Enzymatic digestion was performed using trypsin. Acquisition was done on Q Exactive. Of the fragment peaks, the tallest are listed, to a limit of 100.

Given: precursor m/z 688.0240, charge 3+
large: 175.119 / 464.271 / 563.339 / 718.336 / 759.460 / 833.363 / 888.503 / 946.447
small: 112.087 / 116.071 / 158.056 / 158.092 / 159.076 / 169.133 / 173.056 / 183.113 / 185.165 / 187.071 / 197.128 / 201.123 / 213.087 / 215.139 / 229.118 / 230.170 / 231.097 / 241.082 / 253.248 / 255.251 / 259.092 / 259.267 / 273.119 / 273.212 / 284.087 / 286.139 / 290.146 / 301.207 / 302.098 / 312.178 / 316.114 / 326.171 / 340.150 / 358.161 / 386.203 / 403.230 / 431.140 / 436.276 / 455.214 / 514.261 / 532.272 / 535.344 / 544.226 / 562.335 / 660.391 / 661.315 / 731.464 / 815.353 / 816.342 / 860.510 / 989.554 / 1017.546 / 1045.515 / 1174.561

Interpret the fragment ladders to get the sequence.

Precursor neutral mass is 2061.050 Da (m/z 688.0240, charge state 3+).

Series: y; read from: C-terminus; start: water plus a proton (19.018):
y1 175.119: +156.101 = R
y2 290.146: +115.027 = D
y3 403.230: +113.084 = L/I
y4 532.272: +129.042 = E
y5 661.315: +129.043 = E
y6 718.336: +57.021 = G
y7 833.363: +115.027 = D
y8 946.447: +113.084 = L/I
y9 1045.515: +99.068 = V
y10 1174.561: +129.046 = E
MH+ - last y ion: 887.50 = an unread stretch

With a proton (1.007) as the starting point, the b ladder from the N-terminus reads:
b1 301.207: +300.200 = A with the terminal +229.16
b2 464.271: +163.064 = Y
b3 563.339: +99.068 = V
b4 660.391: +97.052 = P
b5 759.460: +99.069 = V
b6 888.503: +129.043 = E
b7 1017.546: +129.043 = E

matched_peptide = (tmt)-AYVPVEEVLDGEEIDR; calculated_mass = 2061.047 Da. Caveat: nothing in these steps tells L from I.

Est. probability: 99%
Marked peaks: 112.09 -> immonium R-17, 158.09 -> y1-17, 159.08 -> internal-GE-28, 169.13 -> internal-VP-28, 173.06 -> internal-DG, 175.12 -> y1, 187.07 -> internal-GE, 197.13 -> internal-VP, 201.12 -> internal-VE-28, 229.12 -> internal-VE, 230.17 -> cleaved tag, 231.10 -> internal-EE-28, 241.08 -> internal-EE-18, 259.09 -> internal-EE, 273.12 -> y2-17, 273.21 -> a1, 284.09 -> internal-DGE-18, 286.14 -> internal-LDG, 290.15 -> y2, 301.21 -> b1, 302.10 -> internal-DGE, 316.11 -> internal-GEE, 326.17 -> internal-PVE, 340.15 -> internal-VEE-18, 358.16 -> internal-VEE, 386.20 -> y3-17, 403.23 -> y3, 431.14 -> internal-DGEE, 436.28 -> a2, 455.21 -> internal-PVEE, 464.27 -> b2, 514.26 -> y4-18, 532.27 -> y4, 535.34 -> a3, 563.34 -> b3, 660.39 -> b4, 661.32 -> y5, 718.34 -> y6, 731.46 -> a5, 759.46 -> b5, 815.35 -> y7-18, 816.34 -> y7-17, 833.36 -> y7, 860.51 -> a6, 888.50 -> b6, 946.45 -> y8, 989.55 -> a7, 1017.55 -> b7, 1045.52 -> y9, 1174.56 -> y10